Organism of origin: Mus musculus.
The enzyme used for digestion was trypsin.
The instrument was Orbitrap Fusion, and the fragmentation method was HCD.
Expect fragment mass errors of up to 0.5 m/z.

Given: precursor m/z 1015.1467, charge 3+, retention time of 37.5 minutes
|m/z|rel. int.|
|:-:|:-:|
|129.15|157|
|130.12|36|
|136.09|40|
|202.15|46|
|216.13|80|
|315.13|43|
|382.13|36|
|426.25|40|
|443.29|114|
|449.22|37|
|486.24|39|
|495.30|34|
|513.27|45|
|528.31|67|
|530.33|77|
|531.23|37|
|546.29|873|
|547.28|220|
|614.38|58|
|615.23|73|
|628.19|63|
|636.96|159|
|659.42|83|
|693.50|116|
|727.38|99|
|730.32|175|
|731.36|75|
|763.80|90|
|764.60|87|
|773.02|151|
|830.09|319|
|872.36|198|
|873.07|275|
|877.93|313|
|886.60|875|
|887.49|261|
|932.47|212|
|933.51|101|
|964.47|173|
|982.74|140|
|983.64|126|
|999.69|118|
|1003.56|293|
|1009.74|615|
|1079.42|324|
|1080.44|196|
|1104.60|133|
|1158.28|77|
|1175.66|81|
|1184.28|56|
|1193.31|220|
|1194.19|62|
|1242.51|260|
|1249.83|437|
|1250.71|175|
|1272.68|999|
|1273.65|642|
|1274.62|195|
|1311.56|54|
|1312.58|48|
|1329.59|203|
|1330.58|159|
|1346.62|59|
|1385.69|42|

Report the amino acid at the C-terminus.
Lysine (K)

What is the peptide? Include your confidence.
SQNREDSFDYSKSNLPATAGSEIPGGSTK
Chance of being right: 0.99

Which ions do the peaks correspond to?
y(14) (1272.68), b(15)^2 (886.60), y(6) (546.29), y(14)+i (1273.65), b(23)^2 (1249.83), b(9) (1079.42), b(14)^2 (830.09), y(11) (1003.56), b(10) (1242.51), y(6)+i (547.28), b(22)^2 (1193.31), y(10) (932.47), b(11) (1329.59), b(9)+i (1080.44), b(6) (730.32), b(8) (964.47), y(14)^2 (636.96), b(11)+i (1330.58), y(1)-H2O (129.15), b(13)^2 (773.02), y(12) (1104.60), y(15)^2 (693.50), y(10)+i (933.51), y(7) (659.42), y(13) (1175.66), b(2) (216.13), b(6)+i (731.36), b(5) (615.23), y(6)-H2O (528.31), b(22)-H2O^2 (1184.28), b(11)-H2O (1311.56), y(15) (1385.69), imm. Y (136.09), b(4) (486.24), y(5) (449.22)

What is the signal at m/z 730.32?
The signal at m/z 730.32 is annotated b(6): the first 6 residues (SQNRED), charge 1+.